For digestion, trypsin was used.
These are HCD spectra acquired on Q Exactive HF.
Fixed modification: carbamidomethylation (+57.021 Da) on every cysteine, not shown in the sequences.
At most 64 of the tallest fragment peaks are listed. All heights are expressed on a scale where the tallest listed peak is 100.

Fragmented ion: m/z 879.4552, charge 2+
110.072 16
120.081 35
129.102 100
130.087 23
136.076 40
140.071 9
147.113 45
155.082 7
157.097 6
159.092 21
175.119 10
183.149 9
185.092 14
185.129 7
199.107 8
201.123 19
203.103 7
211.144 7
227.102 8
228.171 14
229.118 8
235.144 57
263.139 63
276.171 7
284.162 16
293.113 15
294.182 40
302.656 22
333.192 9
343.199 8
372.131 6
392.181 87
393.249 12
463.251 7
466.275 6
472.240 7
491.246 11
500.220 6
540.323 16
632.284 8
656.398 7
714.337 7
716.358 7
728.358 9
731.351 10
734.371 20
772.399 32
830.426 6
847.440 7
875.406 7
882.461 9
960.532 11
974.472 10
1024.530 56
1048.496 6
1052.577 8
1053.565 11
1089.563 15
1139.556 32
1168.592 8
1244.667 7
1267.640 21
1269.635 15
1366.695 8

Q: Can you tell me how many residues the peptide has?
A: Length: 14 residues.

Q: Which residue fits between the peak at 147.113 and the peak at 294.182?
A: The residue matching the gap of 147.069 is phenylalanine (F), residue mass 147.068.

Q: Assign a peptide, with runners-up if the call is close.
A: VYEVKDPNCIFVFK
Conf.: 0.99

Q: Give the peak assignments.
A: 120.081 is immonium F; 129.102 is y(1)-H2O; 130.087 is y(1)-NH3; 136.076 is immonium Y; 147.113 is y(1); 201.123 is int(EV-CO); 228.171 is int(VK); 229.118 is int(EV); 235.144 is a(2); 263.139 is b(2); 276.171 is y(2)-H2O; 293.113 is int(YE); 294.182 is y(2); 343.199 is int(VKD); 372.131 is int(PNC); 392.181 is b(3); 393.249 is y(3); 463.251 is a(4); 472.240 is int(EVKD); 491.246 is b(4); 540.323 is y(4); 632.284 is int(PNCIF); 716.358 is b(6)-H2O; 731.351 is int(PNCIFV); 734.371 is b(6); 1024.530 is y(8); 1139.556 is y(9); 1267.640 is y(10)

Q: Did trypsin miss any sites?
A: The chain stayed uncut after K5, which makes 1.

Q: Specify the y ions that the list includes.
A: y1, y2, y3, y4, y8, y9 and y10.

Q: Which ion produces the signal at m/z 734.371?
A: The peak at m/z 734.371 is assigned to b(6), which represents the first 6 residues (VYEVKD), charge 1+.